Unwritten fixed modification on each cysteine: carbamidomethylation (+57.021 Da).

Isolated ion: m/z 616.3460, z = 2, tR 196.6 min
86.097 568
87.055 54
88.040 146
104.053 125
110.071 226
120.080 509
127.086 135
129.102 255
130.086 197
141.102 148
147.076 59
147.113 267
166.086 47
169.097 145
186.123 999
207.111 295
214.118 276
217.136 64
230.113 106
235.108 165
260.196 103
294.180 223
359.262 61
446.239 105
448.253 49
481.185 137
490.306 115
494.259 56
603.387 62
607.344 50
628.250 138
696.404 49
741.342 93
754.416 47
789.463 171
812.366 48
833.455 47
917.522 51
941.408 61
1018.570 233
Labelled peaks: 86.097 imm. L/I, 87.055 a1, 104.053 imm. M, 129.102 y1-H2O, 130.086 y1-NH3, 147.113 y1, 186.123 a2, 214.118 b2, 230.113 internal TQ, 260.196 y2, 359.262 y3, 490.306 y4, 603.387 y5, 607.344 prec-H2O 2+, 789.463 y6, 917.522 y7, 1018.570 y8
Match: NVTQWLMVLK
How sure: confident, 99%
Share of listed intensity explained: 55%
Backbone bonds with an ion: 8 of 9
Protein: Sarcoplasmic/endoplasmic reticulum calcium ATPase 2 (ATP2A2, P16615)
Organism: Homo sapiens
Measured neutral mass: 1230.677 Da
Residues the ladder does not order: N1-V2

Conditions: The sample comes from Homo sapiens. Recorded for this sample: strain: K562; treatment: none (nuclear proteome); extract: nuclear extract, FASP digest; method: label-free, SAX fractionation; fraction: SAX pH 6. Fragmentation was done with HCD.